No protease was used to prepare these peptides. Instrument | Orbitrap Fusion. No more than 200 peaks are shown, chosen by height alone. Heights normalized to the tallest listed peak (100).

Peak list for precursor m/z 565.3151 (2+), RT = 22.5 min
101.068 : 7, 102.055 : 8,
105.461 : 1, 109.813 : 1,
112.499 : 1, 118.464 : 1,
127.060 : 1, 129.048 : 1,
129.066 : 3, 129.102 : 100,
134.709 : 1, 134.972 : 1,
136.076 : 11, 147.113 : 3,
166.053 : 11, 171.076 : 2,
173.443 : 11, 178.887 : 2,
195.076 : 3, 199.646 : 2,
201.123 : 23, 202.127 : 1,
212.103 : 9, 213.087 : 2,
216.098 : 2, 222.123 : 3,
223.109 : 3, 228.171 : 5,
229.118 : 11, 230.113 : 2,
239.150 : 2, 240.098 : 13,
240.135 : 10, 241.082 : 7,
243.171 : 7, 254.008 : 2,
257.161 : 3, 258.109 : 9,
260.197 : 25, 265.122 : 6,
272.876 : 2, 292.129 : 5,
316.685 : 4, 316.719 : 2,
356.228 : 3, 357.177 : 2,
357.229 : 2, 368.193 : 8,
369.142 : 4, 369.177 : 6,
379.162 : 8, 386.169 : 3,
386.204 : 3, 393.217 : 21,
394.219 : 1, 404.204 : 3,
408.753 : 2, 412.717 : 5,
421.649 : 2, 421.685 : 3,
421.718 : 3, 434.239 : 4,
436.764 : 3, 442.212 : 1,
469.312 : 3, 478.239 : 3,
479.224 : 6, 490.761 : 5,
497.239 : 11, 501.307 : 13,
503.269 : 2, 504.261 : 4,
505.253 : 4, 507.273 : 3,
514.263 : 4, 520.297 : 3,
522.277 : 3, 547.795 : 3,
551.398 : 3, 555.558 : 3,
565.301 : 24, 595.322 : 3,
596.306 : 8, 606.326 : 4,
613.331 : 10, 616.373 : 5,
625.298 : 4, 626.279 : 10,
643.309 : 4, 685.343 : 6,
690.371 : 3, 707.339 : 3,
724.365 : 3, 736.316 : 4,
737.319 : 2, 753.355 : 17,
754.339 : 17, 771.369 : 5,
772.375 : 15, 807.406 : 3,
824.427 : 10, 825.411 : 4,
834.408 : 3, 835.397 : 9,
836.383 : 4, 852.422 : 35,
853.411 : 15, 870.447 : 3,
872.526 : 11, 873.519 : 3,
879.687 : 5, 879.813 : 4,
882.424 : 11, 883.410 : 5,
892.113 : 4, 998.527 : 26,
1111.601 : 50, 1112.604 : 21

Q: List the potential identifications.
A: QEKQEQVKI
Reliability: 99%

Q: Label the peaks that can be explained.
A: 260.197 y2, 616.373 y5, 872.526 y7, 436.764 y7 2+, 258.109 b2, 386.204 b3, 514.263 b4, 643.309 b5, 771.369 b6, 870.447 b7, 998.527 b8, 243.171 y2-NH3, 469.312 y4-H2O, 240.098 b2-H2O, 241.082 b2-NH3, 368.193 b3-H2O, 369.177 b3-NH3, 497.239 b4-NH3, 625.298 b5-H2O, 626.279 b5-NH3, 753.355 b6-H2O, 754.339 b6-NH3, 852.422 b7-H2O, 853.411 b7-NH3, 490.761 b8-H2O 2+, 230.113 a2, 356.228 QVK internal, 357.177 EQV internal, 386.169 QEQ internal, 102.055 imm. E, 357.229 QVK internal M+1

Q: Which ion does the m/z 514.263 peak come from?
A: m/z 514.263 is identified as b4, representing the first 4 residues (QEKQ), charge 1+.